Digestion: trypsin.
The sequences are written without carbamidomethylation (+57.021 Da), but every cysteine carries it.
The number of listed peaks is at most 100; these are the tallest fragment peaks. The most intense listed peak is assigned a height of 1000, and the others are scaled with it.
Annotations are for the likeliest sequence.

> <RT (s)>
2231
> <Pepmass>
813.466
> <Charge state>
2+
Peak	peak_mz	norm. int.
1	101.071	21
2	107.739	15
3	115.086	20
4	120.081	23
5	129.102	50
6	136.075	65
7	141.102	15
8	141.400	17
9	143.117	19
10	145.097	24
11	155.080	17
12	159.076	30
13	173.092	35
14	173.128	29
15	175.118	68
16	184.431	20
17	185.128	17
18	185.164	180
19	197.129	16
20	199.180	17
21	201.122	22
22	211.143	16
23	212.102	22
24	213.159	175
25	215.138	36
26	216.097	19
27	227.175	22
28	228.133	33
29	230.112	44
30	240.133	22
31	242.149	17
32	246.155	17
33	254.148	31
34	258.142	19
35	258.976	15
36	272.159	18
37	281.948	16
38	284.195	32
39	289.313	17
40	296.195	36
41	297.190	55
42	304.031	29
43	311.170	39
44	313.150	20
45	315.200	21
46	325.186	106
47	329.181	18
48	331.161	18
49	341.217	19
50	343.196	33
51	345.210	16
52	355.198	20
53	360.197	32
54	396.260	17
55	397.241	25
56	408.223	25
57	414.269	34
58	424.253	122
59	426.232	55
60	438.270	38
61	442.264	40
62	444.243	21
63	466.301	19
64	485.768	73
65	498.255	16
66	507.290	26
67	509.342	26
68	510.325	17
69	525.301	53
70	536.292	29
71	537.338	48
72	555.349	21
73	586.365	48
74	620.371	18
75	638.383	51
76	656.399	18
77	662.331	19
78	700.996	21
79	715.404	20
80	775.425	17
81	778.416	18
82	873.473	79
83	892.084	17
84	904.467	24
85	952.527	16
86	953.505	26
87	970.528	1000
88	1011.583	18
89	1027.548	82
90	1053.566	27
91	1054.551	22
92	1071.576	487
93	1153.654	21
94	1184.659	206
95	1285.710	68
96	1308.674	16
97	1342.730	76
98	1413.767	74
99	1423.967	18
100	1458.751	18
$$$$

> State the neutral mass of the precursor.
1624.917 Da [(m/z − 1.00728) × 2].

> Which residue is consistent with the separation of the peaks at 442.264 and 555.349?
A gap of 113.085 fits leucine or isoleucine (L/I), residue mass 113.084.

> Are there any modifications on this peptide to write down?
No reportable modification.

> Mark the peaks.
{"y1 +R": 175.12, "y2 +A": 246.16, "y3 +N": 360.20, "y5 +LI": 586.37, "y6 +E": 715.40, "y8 +GT": 873.47, "y9 +P": 970.53, "y9^2": 485.77, "y10 +T": 1071.58, "y10^2": 536.29, "y11 +I": 1184.66, "y12 +T": 1285.71, "y13 +G": 1342.73, "y14 +A": 1413.77, "b2 +VL": 213.16, "b3 +A": 284.20, "b4 +G": 341.22, "b5 +T": 442.26, "b6 +I": 555.35, "b7 +T": 656.40, "y9-H2O": 952.53, "y9-NH3": 953.51, "y10-H2O": 1053.57, "y10-NH3": 1054.55, "b5-H2O": 424.25, "b6-H2O": 537.34, "b7-H2O": 638.38, "a2": 185.16, "a5": 414.27, "internal PG": 155.08, "internal GT": 159.08, "internal LA": 185.13, "internal TI-H2O": 197.13, "internal LI-CO": 199.18, "internal AGT-H2O": 212.10, "internal TI": 215.14, "internal LI": 227.18, "internal IN": 228.13, "internal AGT": 230.11, "internal LAG": 242.15, "internal GTI-H2O": 254.15, "internal GTI": 272.16, "internal LAGT": 343.20, "internal PGTEL": 498.26}

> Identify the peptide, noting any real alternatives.
1. VLAGTITPGTELINAR: near certain

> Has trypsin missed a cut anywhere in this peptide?
None present.